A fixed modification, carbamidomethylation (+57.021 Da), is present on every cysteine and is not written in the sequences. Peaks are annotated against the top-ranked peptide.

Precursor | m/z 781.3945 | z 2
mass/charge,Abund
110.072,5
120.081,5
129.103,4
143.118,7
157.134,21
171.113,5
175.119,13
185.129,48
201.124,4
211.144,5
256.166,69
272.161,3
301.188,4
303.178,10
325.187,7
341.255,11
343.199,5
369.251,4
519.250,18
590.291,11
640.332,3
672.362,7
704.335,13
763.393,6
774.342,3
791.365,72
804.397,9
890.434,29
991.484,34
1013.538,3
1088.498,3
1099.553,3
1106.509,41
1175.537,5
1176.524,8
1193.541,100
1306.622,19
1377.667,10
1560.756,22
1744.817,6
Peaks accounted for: 175.119 = y_1 +R | 303.178 = y_2 +Q | 519.250 = y_4 +SE | 590.291 = y_5 +A | 704.335 = y_6 +N | 791.365 = y_7 +S | 890.434 = y_8 +V | 991.484 = y_9 +T | 1106.509 = y_10 +D | 1193.541 = y_11 +S | 1306.622 = y_12 +L | 1377.667 = y_13 +A | 185.129 = b_2 +IA | 256.166 = b_3 +A | 369.251 = b_4 +L | 672.362 = b_7 +SDT | 774.342 = y_7-NH3 | 1088.498 = y_10-H2O | 1175.537 = y_11-H2O | 1176.524 = y_11-NH3 | 157.134 = a_2 | 341.255 = a_4 | 201.124 = internal-LS | 272.161 = internal-ALS | 343.199 = internal-AALS
Interpretation: IAALSDTVSNASEQR, almost certain, 99%
Share of listed intensity explained: 86% | Bonds covered: 12 of 14 | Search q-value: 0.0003 | Protein match: Chromosome partition protein MukB (mukB, A0A144LQM0) | Residues: 566-580 | Protein's organism: Enterobacter cloacae | Neutral mass: 1560.774 Da | Stretches of unproven order: I1-A2, S12-E13

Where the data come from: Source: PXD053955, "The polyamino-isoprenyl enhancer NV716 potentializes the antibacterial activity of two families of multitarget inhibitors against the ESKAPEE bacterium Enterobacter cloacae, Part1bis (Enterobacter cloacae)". The analysed material came from Enterobacter cloacae. Digestion protease: trypsin. Instrument used: Q Exactive Plus. Processing: isotope clusters collapsed and converted to charge 1; other peaks left as measured.